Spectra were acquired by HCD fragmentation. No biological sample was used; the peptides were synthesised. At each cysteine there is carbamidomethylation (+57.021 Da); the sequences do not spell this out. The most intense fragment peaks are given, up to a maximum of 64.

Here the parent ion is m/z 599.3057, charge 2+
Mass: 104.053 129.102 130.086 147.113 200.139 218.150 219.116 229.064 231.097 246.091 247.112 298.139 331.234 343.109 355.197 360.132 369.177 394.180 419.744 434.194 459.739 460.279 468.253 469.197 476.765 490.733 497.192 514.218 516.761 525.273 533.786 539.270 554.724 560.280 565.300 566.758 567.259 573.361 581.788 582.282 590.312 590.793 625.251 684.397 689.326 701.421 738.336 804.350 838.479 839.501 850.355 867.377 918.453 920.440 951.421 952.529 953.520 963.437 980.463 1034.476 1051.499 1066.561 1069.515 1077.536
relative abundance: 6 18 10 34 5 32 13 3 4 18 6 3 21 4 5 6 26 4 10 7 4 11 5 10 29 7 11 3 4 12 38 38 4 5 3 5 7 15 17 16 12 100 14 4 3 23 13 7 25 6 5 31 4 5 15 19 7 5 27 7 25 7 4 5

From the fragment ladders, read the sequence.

The neutral mass of the precursor (m/z 599.3057, 2+) is 1196.597 Da.

y series (read from the C-terminus; start 19.018, water plus a proton):
y1 147.113: +128.095 = K
y2 218.150: +71.037 = A
y3 331.234: +113.084 = L/I
y4 460.279: +129.045 = E
y5 573.361: +113.082 = L/I
y6 701.421: +128.060 = Q
y7 838.479: +137.058 = H
y8 952.529: +114.050 = N
y9 1066.561: +114.032 = N
Delta mass, final y ion to intact peptide (MH+): 131.04 = M

The b-ion series, read from the N-terminus, with a start of 1.007 (one proton):
b2 246.091: +245.084 = possibly M + N (order not shown)
b3 360.132: +114.041 = N
b4 497.192: +137.060 = H
b5 625.251: +128.059 = Q
b6 738.336: +113.085 = L/I
b7 867.377: +129.041 = E
b8 980.463: +113.086 = L/I
b9 1051.499: +71.036 = A
Between the last b ion and the whole peptide (MH+ - H2O): 128.09 = K

The peptide in the match is MNNHQLELAK, at 1196.597 Da by calculation. Caveat: nothing in these steps tells L from I.

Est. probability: 0.99
Peak annotations: 104.05 imm M; 129.10 y1-H2O; 130.09 y1-NH3; 147.11 y1; 200.14 y2-H2O; 218.15 y2; 229.06 b2-NH3; 246.09 b2; 331.23 y3; 343.11 b3-NH3; 360.13 b3; 419.74 y7++; 434.19 b7++; 460.28 y4; 468.25 y8-NH3++; 469.20 a4; 476.77 y8++; 490.73 b8++; 497.19 b4; 525.27 y9-NH3++; 533.79 y9++; 573.36 y5; 590.79 precursor-NH3++; 625.25 b5; 684.40 y6-NH3; 701.42 y6; 738.34 b6; 838.48 y7; 850.36 b7-NH3; 867.38 b7; 952.53 y8; 963.44 b8-NH3; 980.46 b8; 1034.48 b9-NH3; 1051.50 b9; 1066.56 y9